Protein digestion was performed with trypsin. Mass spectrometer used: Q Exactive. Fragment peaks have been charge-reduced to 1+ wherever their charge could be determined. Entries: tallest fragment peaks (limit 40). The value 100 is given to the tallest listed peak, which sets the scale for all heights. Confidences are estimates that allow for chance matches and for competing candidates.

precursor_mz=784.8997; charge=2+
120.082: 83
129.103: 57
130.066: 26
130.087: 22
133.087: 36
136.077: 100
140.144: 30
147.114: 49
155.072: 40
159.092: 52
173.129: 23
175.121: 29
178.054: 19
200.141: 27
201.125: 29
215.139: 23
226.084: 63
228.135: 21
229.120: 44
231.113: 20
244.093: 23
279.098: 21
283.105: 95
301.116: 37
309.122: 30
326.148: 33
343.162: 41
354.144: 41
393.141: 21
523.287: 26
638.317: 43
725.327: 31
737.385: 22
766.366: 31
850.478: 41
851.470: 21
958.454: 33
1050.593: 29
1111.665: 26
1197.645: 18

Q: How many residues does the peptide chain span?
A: 14 amino acid residues.

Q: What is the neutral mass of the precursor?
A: Evaluating 2 × (m/z − 1.00728) gives 1567.785 Da.

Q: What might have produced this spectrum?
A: ENGAFTVLVDNYVK (99%)

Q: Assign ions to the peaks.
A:
- imm(F), 120.082
- y1-H2O, 129.103
- y1-NH3, 130.087
- imm(Y), 136.077
- y1, 147.114
- TV-CO internal, 173.129
- TV internal, 201.125
- b2-H2O, 226.084
- b2, 244.093
- b3-H2O, 283.105
- b3, 301.116
- b4-H2O, 354.144
- DNY internal, 393.141
- y4, 523.287
- y5, 638.317
- y6, 737.385
- y7, 850.478
- y9, 1050.593
- y10, 1197.645

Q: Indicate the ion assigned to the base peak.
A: What appears at m/z 136.077 is imm(Y), namely the immonium ion of tyrosine.

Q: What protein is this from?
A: Isoleucine--tRNA ligase, cytoplasmic (IARS1, P41252), residues 301 to 314.

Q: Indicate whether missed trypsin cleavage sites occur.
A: Missed cleavages: none.

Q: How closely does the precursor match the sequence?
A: The theoretical m/z is 784.9014, which gives an error of -2.2 ppm.